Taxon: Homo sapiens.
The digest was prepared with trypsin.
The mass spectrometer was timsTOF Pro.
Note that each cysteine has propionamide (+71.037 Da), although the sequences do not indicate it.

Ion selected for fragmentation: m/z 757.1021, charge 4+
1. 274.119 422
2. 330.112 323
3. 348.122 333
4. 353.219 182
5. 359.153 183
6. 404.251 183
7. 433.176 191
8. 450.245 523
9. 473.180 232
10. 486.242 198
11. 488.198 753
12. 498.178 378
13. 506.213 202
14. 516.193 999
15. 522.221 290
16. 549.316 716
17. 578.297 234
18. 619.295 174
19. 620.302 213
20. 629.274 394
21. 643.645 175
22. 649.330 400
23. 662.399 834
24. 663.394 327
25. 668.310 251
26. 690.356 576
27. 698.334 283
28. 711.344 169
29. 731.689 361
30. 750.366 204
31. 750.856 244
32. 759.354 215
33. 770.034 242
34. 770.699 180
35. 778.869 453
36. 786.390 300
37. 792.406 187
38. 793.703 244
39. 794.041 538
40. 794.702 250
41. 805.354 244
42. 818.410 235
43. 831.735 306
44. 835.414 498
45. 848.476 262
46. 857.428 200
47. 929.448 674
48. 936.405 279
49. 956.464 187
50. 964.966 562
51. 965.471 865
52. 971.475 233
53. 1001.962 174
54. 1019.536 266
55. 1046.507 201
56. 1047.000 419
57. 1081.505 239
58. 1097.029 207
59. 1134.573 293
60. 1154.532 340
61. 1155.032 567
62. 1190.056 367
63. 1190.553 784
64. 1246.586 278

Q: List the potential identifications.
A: EMSWIADTYASTIGHYDINAHACVTGK
Confidence in the match: 0.99

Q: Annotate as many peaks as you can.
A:
y4	404.251
y5	578.297
y6	649.330
y7	786.390
y8	857.428
y9	971.475
y9++	486.242
y13++	750.366
y14++	778.869
y15++	835.414
y17++	929.448
y18++	964.966
y18+++	643.645
y19++	1046.507
y20++	1097.029
y20+++	731.689
y21++	1154.532
y21+++	770.034
y22++	1190.056
y22+++	793.703
y23++	1246.586
b3	348.122
y18-NH3++	956.464
b3-H2O	330.112
b4-H2O	516.193
b5-H2O	629.274
internal GHYD	473.180
y22+++ isotope	794.041
y18++ isotope	965.471
y19++ isotope	1047.000
y21++ isotope	1155.032
y22++ isotope	1190.553

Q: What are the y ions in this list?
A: y4, y5, y6, y7, y8, y9, y13, y14, y15, y17, y18, y19, y20, y21, y22 and y23.

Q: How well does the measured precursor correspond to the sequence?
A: Using the theoretical m/z of 757.1009, one obtains an error of +1.6 ppm.